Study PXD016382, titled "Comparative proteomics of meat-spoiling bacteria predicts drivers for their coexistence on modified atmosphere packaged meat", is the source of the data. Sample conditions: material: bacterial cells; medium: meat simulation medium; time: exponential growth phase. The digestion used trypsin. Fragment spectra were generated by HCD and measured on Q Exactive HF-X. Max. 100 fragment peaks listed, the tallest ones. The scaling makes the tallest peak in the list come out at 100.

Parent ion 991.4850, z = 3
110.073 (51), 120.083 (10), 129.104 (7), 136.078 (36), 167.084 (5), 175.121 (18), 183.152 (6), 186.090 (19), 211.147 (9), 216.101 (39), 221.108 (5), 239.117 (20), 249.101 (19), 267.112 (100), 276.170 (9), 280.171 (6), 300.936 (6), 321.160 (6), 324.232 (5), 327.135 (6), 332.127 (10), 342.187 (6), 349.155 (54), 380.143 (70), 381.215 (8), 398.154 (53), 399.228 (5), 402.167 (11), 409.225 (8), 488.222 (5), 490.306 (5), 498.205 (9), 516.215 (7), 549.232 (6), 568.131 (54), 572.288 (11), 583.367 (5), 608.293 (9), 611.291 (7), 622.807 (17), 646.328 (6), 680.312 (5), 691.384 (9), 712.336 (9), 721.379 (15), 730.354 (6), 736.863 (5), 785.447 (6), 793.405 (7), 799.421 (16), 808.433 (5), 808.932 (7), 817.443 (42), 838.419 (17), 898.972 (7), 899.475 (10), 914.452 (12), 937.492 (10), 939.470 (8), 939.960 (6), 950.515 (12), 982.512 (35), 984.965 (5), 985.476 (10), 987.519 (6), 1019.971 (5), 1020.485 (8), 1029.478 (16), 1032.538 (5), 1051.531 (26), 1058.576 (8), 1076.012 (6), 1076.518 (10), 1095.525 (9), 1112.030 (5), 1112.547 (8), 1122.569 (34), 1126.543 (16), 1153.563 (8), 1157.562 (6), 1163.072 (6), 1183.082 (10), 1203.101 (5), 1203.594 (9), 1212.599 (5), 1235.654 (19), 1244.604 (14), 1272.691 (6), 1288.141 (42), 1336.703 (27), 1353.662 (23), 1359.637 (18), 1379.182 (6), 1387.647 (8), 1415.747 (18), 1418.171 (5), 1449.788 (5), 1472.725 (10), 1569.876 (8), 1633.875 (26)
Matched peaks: 110.073 -> imm H | 136.078 -> imm Y | 175.121 -> y1 | 183.152 -> internal PI-CO | 211.147 -> internal PI | 239.117 -> a2 | 249.101 -> b2-H2O | 267.112 -> b2 | 321.160 -> y2-NH3 | 324.232 -> internal PII | 342.187 -> internal MPI | 380.143 -> b3-H2O | 398.154 -> b3 | 409.225 -> y3 | 572.288 -> y4 | 608.293 -> b5 | 622.807 -> y10^2 | 680.312 -> y11^2 | 721.379 -> b6 | 736.863 -> y12^2 | 793.405 -> y13^2 | 799.421 -> y6 | 914.452 -> y7 | 939.470 -> y15^2 | 985.476 -> precursor-H2O^3 | 1029.478 -> y8 | 1076.012 -> y18^2 | 1076.518 -> y18^2 iso1 | 1095.525 -> b10 | 1126.543 -> y19^2 | 1157.562 -> y9 | 1183.082 -> y20^2 | 1244.604 -> y10 | 1288.141 -> y22^2 | 1353.662 -> y23^2 | 1359.637 -> y11 | 1387.647 -> b12 | 1472.725 -> y12
Best match: HEMPIITTGDYELLDSKDDQVYAYR (confident)
PTMs: none; Error: +14.2 ppm; Explained intensity: 49%; Bond coverage: 17 of 24; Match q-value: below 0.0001; Taxon: Leuconostoc gelidum; Order not fixed by the main ion series: H1-E2, P4-I5, T8-D10, Y11-E12, Q20-V21, A23-Y24